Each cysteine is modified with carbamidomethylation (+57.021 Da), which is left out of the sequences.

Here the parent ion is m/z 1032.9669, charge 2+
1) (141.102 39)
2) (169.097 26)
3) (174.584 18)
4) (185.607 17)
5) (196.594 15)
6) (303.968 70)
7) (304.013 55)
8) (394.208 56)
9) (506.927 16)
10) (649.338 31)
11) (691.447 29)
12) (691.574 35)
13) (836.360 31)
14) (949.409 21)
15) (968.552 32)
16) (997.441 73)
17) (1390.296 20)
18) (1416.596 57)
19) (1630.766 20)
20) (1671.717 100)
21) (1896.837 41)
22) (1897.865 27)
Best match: APPQPSAPDYFDTSQNSSR, probability 60%
Precursor neutral mass: 2063.919 Da
Identified fragments:
1416.596	y12
1671.717	y15
836.360	y15^2+
1896.837	y17
997.441	y18^2+
169.097	b2
394.208	b4
649.338	b7
141.102	a2

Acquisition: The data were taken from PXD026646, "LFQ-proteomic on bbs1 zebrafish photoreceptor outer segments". The sample originates from Danio rerio. Study of the role of Bbs1/BBSome in zebrafish photoreceptor outer segment protein composition. Outer segments were mechanically isolated and sucrose-gradient enriched from adult (5 month) zygotic bbs1 mutants and wild-type sibling controls (4 pooled samples each) and analysed by label-free quantitative proteomics. The digest was prepared with trypsin. Spectra were recorded on Q Exactive HF using HCD fragmentation.